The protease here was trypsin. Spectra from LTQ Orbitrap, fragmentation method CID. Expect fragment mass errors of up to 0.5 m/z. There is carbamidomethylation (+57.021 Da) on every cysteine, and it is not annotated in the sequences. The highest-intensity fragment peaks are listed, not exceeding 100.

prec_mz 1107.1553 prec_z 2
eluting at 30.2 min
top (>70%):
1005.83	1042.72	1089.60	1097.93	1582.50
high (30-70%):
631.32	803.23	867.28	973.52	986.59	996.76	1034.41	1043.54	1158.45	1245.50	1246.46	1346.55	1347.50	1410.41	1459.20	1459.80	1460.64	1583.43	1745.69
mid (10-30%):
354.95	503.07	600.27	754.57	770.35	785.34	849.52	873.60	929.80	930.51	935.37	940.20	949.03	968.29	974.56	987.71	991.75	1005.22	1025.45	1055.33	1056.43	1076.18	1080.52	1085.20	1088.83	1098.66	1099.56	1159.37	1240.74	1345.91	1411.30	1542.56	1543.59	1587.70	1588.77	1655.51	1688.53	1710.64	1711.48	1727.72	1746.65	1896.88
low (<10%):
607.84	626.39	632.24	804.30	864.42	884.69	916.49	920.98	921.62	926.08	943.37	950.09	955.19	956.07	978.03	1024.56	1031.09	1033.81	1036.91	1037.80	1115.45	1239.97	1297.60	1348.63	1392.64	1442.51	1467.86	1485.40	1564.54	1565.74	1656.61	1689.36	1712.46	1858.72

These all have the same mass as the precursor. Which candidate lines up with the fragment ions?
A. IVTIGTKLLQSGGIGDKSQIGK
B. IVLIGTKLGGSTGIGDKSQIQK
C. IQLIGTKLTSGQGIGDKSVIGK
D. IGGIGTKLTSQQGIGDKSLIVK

Choice C (IQLIGTKLTSGQGIGDKSVIGK). The counts of b and y ions that match are 6 for A, 3 for B, 32 for C and 3 for D.

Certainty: confident, 99%
Peak labels: 1582.50 -> b16, 1097.93 -> precursor-H2O^2, 986.59 -> y20^2, 1245.50 -> y13, 1583.43 -> b16 M+1, 1346.55 -> y14, 1459.80 -> y15, 867.28 -> b8, 631.32 -> y6, 973.52 -> y10, 1410.41 -> b14, 1347.50 -> y14 M+1, 803.23 -> y8, 1158.45 -> y12, 1745.69 -> y18, 1246.46 -> y13 M+1, 1460.64 -> y15 M+1, 968.29 -> b9, 1746.65 -> y18 M+1, 929.80 -> y19^2, 949.03 -> b19^2, 1710.64 -> b17, 1411.30 -> b14 M+1, 873.60 -> y18^2, 1711.48 -> b17 M+1, 1587.70 -> y16, 1896.88 -> b19, 1055.33 -> b10, 849.52 -> b8-H2O, 503.07 -> y5, 1588.77 -> y16 M+1, 354.95 -> b3, 1688.53 -> y17, 785.34 -> y8-H2O or y16-H2O^2, 974.56 -> y10 M+1, 1727.72 -> y18-H2O, 1159.37 -> y12 M+1, 632.24 -> y6 M+1, 916.49 -> y9, 1564.54 -> b16-H2O, 1689.36 -> y17 M+1, 1297.60 -> b13, 804.30 -> y8 M+1, 1442.51 -> y15-NH3, 626.39 -> b6, 1033.81 -> b21^2, 1858.72 -> y19, 864.42 -> y18-H2O^2, 1392.64 -> b14-H2O